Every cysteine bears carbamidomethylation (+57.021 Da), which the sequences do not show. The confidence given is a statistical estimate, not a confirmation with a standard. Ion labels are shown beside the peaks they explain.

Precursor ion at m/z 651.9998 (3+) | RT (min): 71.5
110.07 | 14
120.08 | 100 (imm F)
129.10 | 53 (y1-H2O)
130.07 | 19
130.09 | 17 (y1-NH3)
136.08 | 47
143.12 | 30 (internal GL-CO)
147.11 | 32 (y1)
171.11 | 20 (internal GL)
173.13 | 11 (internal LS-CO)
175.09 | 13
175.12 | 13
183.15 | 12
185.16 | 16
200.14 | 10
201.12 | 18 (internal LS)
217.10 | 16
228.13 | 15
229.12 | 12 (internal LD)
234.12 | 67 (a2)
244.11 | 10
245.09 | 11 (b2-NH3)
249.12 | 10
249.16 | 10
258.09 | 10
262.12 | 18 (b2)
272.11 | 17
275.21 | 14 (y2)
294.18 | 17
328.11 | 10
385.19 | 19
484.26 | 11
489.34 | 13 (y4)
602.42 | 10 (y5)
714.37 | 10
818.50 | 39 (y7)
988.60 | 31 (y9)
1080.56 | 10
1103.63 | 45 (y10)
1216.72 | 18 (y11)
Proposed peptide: NFEESMLDGLSELTIKK, 0.99
Matched intensity: 64%

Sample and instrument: Cleavage enzyme: trypsin. Spectra were recorded on Orbitrap Exploris 480 using HCD fragmentation.